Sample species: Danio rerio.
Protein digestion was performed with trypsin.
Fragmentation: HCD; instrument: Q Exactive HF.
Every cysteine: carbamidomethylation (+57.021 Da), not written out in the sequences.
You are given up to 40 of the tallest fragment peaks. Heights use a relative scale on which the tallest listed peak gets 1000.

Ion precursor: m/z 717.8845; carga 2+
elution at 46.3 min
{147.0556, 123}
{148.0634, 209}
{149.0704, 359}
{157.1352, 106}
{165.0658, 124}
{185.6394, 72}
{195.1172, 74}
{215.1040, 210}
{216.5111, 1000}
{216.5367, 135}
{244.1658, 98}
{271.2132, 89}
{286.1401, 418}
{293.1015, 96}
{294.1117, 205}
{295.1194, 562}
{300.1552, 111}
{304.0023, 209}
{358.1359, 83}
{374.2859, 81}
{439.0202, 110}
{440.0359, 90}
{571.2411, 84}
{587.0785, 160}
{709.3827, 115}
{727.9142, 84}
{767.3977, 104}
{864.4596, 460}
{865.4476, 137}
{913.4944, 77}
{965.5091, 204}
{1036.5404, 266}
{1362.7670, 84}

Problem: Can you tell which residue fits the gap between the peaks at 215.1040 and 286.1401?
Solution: Observed difference: 71.0361. Matching residue: alanine (A). Residue mass: 71.0371.

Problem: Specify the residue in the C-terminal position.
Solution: Lysine, i.e. K.

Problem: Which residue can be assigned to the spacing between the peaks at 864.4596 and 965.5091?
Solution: The spacing comes out at 101.0495. That corresponds to threonine (T), residue mass 101.0477.

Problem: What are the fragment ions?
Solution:
- 244.1658: y2 +PK
- 767.3977: y7
- 864.4596: y8 +P
- 965.5091: y9 +T
- 1036.5404: y10 +A
- 215.1040: b2 +VD
- 286.1401: b3 +A
- 709.3827: precursor-NH3^2
- 300.1552: int. DAI

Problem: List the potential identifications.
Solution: VDAIATPHLDGTPK (secure)

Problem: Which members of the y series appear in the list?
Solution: y2, y7, y8, y9 and y10.

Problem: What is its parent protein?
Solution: Large ribosomal subunit protein bL12m (mrpl12, X1WHQ5), residues 43 to 56.